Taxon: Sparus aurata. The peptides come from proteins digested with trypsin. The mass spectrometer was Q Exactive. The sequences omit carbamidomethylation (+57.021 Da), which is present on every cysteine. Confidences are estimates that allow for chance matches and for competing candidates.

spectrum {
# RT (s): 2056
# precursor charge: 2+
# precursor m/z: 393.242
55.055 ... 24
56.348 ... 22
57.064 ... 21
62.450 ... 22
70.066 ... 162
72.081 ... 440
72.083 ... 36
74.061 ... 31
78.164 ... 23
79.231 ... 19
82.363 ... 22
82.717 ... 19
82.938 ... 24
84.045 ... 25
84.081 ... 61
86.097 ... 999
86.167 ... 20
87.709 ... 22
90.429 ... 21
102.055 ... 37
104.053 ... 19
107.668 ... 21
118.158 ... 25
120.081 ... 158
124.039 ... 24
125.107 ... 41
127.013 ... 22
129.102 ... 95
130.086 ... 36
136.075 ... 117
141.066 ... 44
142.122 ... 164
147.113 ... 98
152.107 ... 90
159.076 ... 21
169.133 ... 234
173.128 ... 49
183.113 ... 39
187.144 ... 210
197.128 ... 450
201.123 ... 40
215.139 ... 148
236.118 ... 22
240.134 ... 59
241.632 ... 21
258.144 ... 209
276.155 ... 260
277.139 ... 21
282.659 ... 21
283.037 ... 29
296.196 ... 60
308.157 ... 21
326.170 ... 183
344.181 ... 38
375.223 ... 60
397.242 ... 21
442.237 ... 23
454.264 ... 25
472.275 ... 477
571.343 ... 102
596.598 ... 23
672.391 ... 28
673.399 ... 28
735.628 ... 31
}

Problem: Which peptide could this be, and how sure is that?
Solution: LTVPVEK
Certainty: high

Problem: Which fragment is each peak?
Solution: 147.113 is y1 +K, 276.155 is y2 +E, 375.223 is y3 +V, 472.275 is y4 +P, 571.343 is y5 +V, 672.391 is y6 +T, 215.139 is b2 +LT, 129.102 is y1-H2O, 130.086 is y1-NH3, 258.144 is y2-H2O, 454.264 is y4-H2O, 197.128 is b2-H2O, 296.196 is b3-H2O, 187.144 is a2, 173.128 is int TV-CO, 183.113 is int TV-H2O, 201.123 is int TV, 308.157 is int PVE-H2O, 326.170 is int PVE, 397.242 is int TVPV, 70.066 is immonium P, 72.081 is immonium V, 74.061 is immonium T, 84.045 is immonium E-H2O, 84.081 is immonium K-NH3, 86.097 is immonium L/I, 102.055 is immonium E

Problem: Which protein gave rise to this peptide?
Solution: Kynurenine 3-monooxygenase (KMO, A0A671TRG2), residues 454 to 460.

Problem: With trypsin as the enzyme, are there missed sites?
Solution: Missed cleavages: none.

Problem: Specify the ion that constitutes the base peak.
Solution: Peak m/z 86.097 -> immonium L/I: the immonium ion of leucine or isoleucine.

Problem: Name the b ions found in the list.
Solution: b2.